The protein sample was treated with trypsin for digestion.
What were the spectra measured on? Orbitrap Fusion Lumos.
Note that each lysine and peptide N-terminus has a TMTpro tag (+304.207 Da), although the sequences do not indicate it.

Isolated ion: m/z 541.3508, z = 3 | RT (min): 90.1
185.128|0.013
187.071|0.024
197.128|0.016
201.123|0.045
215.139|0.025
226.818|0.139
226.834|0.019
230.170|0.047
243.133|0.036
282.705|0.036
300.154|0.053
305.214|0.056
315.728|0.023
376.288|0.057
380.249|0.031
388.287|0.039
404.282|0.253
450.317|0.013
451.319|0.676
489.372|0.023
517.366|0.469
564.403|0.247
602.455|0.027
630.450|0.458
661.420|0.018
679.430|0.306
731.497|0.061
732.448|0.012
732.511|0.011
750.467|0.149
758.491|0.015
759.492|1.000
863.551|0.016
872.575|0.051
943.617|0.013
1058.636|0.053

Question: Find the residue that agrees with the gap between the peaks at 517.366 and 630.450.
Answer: With a residue mass of 113.084, leucine or isoleucine (L/I) matches the gap of 113.084.

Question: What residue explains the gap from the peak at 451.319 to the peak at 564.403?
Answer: The residue matching the gap of 113.084 is leucine or isoleucine (L/I), residue mass 113.084.

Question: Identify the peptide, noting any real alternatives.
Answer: VLLEIADLK, very high, 99%

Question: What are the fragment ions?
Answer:
int(IA): 185.128
int(AD): 187.071
int(LE-CO): 215.139
int(LE): 243.133
y2++: 282.705
int(IAD): 300.154
tag ion: 305.214
a1+: 376.288
b1+: 404.282
y1+: 451.319
a2+: 489.372
b2+: 517.366
y2+: 564.403
a3+: 602.455
b3+: 630.450
y3-H2O+: 661.420
y3+: 679.430
a4+: 731.497
y4+: 750.467
b4+: 759.492
y5+: 863.551
b5+: 872.575
b6+: 943.617
b7+: 1058.636